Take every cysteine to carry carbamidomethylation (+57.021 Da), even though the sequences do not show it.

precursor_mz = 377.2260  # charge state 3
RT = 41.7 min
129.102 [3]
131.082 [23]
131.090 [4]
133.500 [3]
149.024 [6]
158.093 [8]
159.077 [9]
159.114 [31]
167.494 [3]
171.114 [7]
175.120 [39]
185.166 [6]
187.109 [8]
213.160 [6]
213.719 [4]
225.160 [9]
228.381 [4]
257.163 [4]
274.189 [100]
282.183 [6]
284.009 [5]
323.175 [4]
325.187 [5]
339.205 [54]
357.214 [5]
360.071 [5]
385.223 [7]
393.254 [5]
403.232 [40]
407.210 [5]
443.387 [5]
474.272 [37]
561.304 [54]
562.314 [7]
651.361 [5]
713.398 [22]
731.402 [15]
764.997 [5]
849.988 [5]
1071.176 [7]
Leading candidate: VSVIGLSAEVR
Conf.: almost certain
PTMs: none
Elemental formula: C49H88N14O16
Explained intensity: 73%
Bonds covered: 7 of 10
Observed mass: 1128.656 Da
Residues whose order the peaks leave open: V1-S2, V3-I4, G5-L6
Annotated peaks:
131.082  internal SA-CO
158.093  y1-NH3
159.077  internal SA
159.114  a2
171.114  internal IG
175.120  y1
185.166  internal VI-CO
187.109  b2
213.160  internal VI
257.163  y2-NH3
274.189  y2
357.214  internal SVIG
385.223  y3-H2O
403.232  y3
474.272  y4
561.304  y5
713.398  y7-H2O
731.402  y7

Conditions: Taxonomy: Homo sapiens. Digestion of the proteins employed trypsin. For these spectra the fragmentation method was HCD.